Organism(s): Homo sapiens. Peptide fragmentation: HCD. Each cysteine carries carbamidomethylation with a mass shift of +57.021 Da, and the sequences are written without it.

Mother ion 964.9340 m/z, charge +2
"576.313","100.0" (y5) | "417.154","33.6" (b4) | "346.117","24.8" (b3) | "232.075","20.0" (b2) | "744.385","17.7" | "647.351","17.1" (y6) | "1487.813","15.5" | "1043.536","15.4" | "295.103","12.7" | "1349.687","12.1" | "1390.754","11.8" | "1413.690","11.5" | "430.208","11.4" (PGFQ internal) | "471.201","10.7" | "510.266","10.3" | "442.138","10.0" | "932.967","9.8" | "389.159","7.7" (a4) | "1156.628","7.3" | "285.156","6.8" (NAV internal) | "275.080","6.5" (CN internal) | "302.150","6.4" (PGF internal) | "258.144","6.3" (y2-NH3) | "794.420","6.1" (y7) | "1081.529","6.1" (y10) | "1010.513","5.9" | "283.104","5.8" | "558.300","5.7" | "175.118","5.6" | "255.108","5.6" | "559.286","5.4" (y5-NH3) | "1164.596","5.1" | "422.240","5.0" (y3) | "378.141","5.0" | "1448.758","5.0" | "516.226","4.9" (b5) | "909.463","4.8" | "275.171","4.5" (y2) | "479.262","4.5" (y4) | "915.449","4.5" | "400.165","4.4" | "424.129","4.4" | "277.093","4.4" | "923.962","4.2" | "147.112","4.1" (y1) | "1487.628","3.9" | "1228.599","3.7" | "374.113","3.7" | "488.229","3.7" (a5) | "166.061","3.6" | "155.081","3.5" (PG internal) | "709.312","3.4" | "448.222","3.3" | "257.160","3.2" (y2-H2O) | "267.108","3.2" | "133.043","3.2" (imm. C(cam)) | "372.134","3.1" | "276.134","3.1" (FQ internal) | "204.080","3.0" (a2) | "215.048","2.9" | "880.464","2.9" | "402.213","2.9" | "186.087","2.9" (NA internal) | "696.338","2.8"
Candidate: ACNAVGQM(+15.99)ATDFAPGFQK
Estimated confidence: almost certain
Mods: oxidation on M8
Chemical formula: C82H125N23O27S2
Bonds covered: 12 of 17
From protein: Importin-5 (IPO5, O00410)
Residues: 419-436
Order not shown by the fragments: A1-C2, G6-M8, A9-D11